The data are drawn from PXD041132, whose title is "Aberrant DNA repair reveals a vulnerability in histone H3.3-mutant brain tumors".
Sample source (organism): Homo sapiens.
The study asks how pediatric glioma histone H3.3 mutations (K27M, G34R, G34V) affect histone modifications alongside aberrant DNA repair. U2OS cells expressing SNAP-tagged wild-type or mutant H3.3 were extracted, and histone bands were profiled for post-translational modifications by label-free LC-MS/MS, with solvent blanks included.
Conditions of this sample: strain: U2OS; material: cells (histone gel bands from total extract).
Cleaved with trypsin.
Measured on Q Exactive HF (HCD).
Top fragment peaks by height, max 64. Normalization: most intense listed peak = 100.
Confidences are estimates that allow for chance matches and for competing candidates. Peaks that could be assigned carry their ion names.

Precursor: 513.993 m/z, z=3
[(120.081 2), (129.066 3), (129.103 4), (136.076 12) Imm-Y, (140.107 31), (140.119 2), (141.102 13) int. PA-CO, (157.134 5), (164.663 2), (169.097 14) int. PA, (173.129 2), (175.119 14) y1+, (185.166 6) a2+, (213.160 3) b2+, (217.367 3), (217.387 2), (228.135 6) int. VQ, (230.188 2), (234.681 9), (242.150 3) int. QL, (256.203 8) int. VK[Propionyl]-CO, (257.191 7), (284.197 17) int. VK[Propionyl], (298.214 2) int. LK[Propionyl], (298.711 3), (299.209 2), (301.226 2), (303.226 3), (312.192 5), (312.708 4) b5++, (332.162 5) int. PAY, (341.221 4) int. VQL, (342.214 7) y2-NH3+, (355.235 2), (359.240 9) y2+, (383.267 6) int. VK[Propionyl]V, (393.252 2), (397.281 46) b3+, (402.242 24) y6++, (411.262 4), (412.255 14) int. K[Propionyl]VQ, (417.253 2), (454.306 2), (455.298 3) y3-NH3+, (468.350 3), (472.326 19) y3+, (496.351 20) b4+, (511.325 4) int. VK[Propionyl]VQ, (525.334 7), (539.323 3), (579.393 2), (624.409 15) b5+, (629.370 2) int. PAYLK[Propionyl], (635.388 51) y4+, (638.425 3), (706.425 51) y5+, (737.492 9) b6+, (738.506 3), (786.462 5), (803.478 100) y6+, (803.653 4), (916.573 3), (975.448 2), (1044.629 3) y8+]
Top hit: IVK[Propionyl]VQLPAYLK[Propionyl]R
Estimated probability: 0.90
PTMs: propionylation on K3 and propionylation on K11
Share of listed intensity explained: 79%
Cleavages seen: 10 of 11
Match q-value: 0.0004
Source protein: CDGSH iron-sulfur domain-containing protein 2 (CISD2, Q8N5K1)
Measured neutral mass: 1538.957 Da
Residues the ladder does not order: I1-V2